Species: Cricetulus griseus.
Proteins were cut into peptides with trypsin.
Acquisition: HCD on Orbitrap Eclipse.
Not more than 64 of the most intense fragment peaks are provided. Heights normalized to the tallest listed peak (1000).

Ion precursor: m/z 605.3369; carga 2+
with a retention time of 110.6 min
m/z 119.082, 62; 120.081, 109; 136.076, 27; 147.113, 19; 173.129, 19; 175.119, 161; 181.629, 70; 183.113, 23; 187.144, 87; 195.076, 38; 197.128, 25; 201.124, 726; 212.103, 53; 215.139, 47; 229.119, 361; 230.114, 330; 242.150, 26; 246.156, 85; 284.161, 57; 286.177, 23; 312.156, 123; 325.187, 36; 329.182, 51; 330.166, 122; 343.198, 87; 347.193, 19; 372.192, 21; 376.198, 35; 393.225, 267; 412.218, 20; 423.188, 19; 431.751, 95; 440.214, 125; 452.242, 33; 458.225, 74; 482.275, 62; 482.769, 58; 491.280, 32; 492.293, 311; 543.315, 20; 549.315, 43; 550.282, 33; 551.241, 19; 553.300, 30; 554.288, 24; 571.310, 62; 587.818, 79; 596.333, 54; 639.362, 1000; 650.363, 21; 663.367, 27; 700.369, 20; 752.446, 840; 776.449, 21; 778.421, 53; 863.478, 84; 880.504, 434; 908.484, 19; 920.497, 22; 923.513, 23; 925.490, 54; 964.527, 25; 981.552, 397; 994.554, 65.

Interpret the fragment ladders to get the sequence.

The 2+ precursor at m/z 605.3369 corresponds to a neutral mass of 1208.659 Da.

The y-ion series, read from the C-terminus, with a start of 19.018 (water plus a proton):
y1 175.119: +156.101 = R
y2 246.156: +71.037 = A
y3 393.225: +147.069 = F
y4 492.293: +99.068 = V
y5 639.362: +147.069 = F
y6 752.446: +113.084 = L/I
y7 880.504: +128.058 = Q
y8 981.552: +101.048 = T
How far from the last y ion to MH+? 228.11 = possibly D + L/I, or E + V

Reading from the N-terminal end, the b series starts at a proton (1.007):
b2 229.119: +228.112 = possibly D + L/I, or E + V, or M + P
b3 330.166: +101.047 = T
b4 458.225: +128.059 = Q
b5 571.310: +113.085 = L/I

Putting the steps together: [gap 228.112]TQLFVFAR. This is not a full sequence. Any L could be I.

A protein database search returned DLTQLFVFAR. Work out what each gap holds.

The gap of 228.112 is DL, calculated 228.111.
Peptide mass: 1208.655 Da (calculated).

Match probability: 99%
Annotation:
639.36,y5
752.45,y6
201.12,a2
880.50,y7
981.55,y8
229.12,b2
230.11,internal TQ
492.29,y4
393.23,y3
175.12,y1
440.21,b4-H2O
312.16,b3-H2O
330.17,b3
120.08,imm(F)
343.20,internal LTQ
187.14,internal LT-CO
246.16,y2
863.48,y7-NH3
458.23,b4
482.28,y8-H2O++
571.31,b5
482.77,y8-NH3++
596.33,parent-H2O++
212.10,internal TQ-H2O
215.14,internal LT
325.19,internal LTQ-H2O
376.20,y3-NH3
491.28,y8++
553.30,b5-H2O
242.15,internal QL
197.13,internal LT-H2O
554.29,b5-NH3
543.32,a5
700.37,b6-H2O
Probable second peptide in the scan: SSVSGVVATVFGATGFLGR (3+), giving y5 549.32, y6 650.36, y8 778.42, y9 925.49